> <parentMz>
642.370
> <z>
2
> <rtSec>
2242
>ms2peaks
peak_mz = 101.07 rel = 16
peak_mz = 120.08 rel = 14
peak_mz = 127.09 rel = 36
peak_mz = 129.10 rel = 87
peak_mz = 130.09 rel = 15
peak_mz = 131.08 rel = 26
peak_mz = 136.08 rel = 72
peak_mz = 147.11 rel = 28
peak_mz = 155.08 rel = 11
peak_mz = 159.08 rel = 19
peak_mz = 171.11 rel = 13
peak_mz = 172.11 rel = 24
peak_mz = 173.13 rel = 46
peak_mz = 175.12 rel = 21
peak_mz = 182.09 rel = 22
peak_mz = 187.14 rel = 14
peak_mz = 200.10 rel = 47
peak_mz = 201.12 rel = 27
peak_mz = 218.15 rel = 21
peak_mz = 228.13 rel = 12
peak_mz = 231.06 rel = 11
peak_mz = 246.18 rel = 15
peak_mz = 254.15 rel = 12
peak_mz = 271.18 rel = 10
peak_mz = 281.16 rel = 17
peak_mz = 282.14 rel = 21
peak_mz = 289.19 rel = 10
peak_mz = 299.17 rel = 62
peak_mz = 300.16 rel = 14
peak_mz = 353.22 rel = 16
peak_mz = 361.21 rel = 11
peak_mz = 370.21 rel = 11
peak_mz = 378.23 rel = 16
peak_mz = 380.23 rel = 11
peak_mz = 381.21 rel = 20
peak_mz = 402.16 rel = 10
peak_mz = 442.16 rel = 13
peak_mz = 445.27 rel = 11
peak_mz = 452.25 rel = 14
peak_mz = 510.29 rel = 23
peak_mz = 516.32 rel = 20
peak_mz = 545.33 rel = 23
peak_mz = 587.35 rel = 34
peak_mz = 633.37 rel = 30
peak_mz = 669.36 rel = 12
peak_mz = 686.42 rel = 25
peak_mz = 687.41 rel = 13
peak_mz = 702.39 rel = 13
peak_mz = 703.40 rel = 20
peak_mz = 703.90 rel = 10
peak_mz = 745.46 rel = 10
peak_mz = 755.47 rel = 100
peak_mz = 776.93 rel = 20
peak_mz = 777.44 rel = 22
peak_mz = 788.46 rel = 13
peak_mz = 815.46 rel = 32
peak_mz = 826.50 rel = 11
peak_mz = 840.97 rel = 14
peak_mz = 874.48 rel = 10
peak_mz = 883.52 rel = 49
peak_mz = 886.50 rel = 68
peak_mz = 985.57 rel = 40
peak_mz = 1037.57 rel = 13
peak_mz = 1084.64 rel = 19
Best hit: QAVVAEVAAQVAK - 0.99
Mods: none
Elemental formula: C56H98N16O18
Calculated monoisotopic mass: 1282.7245 Da
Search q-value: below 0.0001
Ion assignments: a1 (101.07), y1-H2O (129.10), y1-NH3 (130.09), y1 (147.11), internal-AV (171.11), a2 (172.11), b2-H2O (182.09), b2 (200.10), y2-NH3 (201.12), y2 (218.15), internal-QV (228.13), a3 (271.18), b3-H2O (281.16), b3-NH3 (282.14), b3 (299.17), internal-VAE (300.16), internal-VAAQ (370.21), b4-H2O (380.23), b4-NH3 (381.21), y4 (445.27), b5-NH3 (452.25), y5 (516.32), y6 (587.35), p-H2O++ (633.37), y7 (686.42), y8 (815.46), y9 (886.50), y10 (985.57), y11 (1084.64)

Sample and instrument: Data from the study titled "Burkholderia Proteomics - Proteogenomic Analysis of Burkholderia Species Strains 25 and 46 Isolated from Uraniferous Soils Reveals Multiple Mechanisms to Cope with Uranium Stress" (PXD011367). organism=Burkholderia sp. H5.7(2011). Cell pellets lysed in SDS buffer with freeze-thaw and bead beating; SDS-PAGE lanes cut into four sections, in-gel trypsin digestion; nanoLC C18 60 min gradient, Q Exactive HF data-dependent MS/MS; three technical replicates. Experimental condition: strain: SRS-46; genome: SAMN08567954; material: cells; treatment: uranyl nitrate; dose: 1000 µM uranium; time: 1 day; medium: 4 M medium with 0.04% yeast extract. Digested with trypsin.